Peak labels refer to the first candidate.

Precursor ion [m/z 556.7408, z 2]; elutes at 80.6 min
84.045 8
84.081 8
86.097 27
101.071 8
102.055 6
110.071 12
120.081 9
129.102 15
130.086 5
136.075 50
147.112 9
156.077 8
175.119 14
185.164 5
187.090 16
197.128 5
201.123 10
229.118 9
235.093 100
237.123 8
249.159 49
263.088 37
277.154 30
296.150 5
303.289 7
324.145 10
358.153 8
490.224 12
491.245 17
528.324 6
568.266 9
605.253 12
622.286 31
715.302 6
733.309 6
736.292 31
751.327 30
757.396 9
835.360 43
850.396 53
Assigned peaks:
- y1+, 147.112
- y5+, 491.245
- y6+, 622.286
- y7+, 751.327
- y8+, 850.396
- b2+, 263.088
- y1-H2O+, 129.102
- y1-NH3+, 130.086
- y5-H2O++, 237.123
- y6-NH3+, 605.253
- a2+, 235.093
- int VE-CO, 201.123
- int VE, 229.118
- immonium E-H2O, 84.045
- immonium K-NH3, 84.081
- immonium L/I, 86.097
- immonium E, 102.055
Best candidate: C[Methylthio]IVEMGGTEK
Assignment confidence: high, 99%
Mods: methylthio (MMTS) blocking on C1
Formula: C44H77N11O16S3
Calculated monoisotopic mass: 1111.4712 Da
Precursor mass error: -3.7 ppm
Matched intensity: 52%
Backbone bonds with an ion: 5 of 9
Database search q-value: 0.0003
Protein match: Splicing factor 3B subunit 3 (Sf3b3, Q921M3)
Protein positions: 641-650

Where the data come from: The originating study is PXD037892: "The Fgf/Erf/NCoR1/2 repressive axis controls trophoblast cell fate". Organism(s): Mus musculus. The sample: strain: TSGFP trophoblast stem cell line; material: trophoblast stem cells; genotype: Tbl1x-3xFlag overexpression; treatment: PD0325901; dose: 3 µM; extract: anti-FLAG co-immunoprecipitation of nuclear extract, on-bead digest; method: Q Exactive HF. Protein digestion was performed with trypsin. Note that fragmentation was by HCD.